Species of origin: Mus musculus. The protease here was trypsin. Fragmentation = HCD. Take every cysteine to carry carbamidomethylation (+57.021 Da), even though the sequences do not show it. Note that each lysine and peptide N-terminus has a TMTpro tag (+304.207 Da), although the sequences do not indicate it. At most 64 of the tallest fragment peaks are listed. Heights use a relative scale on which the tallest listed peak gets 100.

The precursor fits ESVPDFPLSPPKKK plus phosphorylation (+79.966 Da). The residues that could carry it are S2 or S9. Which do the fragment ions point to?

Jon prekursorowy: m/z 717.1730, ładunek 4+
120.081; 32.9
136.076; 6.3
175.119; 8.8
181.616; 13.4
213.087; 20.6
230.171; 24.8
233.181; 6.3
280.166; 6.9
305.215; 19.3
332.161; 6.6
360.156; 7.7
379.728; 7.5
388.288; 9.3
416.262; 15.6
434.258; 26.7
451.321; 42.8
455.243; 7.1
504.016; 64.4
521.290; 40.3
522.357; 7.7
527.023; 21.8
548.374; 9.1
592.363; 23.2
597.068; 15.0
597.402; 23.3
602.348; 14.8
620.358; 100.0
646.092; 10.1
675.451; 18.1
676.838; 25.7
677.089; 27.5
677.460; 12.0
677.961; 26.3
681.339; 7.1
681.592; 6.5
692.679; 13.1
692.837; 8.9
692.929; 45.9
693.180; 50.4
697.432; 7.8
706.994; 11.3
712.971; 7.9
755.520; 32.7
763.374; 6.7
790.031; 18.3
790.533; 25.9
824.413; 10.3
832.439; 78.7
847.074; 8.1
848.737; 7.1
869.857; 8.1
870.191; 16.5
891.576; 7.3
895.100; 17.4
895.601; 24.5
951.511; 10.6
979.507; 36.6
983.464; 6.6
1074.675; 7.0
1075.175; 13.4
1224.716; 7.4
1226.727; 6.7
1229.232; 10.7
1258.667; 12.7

Modification site S9, peptide ESVPDFPLS(+79.97)PPKKK. b2 at 521.290, b3 at 620.358 and b5 at 832.439: consistent with S9, not with S2.

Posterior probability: 99%
Peak labels: 451.32 y1, 706.99 y4++, 755.52 y5++, 504.02 y5+++, 434.26 b1, 521.29 b2, 620.36 b3, 832.44 b5, 979.51 b6, 790.03 y6-H3PO4++, 895.10 y8-H3PO4++, 1074.68 y11-H3PO4++, 602.35 b3-H2O, 1258.67 b9-H3PO4, 592.36 a3, 951.51 a6, 692.68 prec-H3PO4++++, 213.09 internal PD, 360.16 internal PDF, 120.08 imm F, 305.22 cleaved tag, 790.53 y6-H3PO4++ isotope, 895.60 y8-H3PO4++ isotope, 1075.18 y11-H3PO4++ isotope